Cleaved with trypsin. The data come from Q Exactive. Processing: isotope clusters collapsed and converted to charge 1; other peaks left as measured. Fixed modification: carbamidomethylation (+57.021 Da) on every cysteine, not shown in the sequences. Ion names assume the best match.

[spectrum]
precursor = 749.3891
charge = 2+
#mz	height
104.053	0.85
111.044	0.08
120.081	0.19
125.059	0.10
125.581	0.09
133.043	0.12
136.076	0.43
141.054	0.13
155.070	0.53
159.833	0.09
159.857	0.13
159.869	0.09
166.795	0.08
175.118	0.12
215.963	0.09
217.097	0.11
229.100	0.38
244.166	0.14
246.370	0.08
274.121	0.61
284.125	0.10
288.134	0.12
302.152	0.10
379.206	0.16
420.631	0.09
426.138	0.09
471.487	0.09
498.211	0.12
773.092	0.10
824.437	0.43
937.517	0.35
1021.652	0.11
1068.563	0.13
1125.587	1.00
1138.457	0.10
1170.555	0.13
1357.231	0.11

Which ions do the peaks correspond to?
y1 +R	175.118
y3 +GF	379.206
y7	824.437
y8 +L	937.517
y9 +M	1068.563
y10 +G	1125.587
b3 +AAM	274.121
int(MVG)	288.134
int(AMV)	302.152
Imm-M	104.053
Imm-F	120.081

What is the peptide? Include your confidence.
- AAMVGMLANFLGFR - secure

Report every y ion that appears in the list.
y1, y3, y7, y8, y9 and y10.

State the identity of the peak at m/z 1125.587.
The ion y10 accounts for m/z 1125.587: the last 10 residues (GMLANFLGFR), charge 1+.

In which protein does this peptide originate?
Angiotensinogen (AGT, P01019), residues 94 to 107.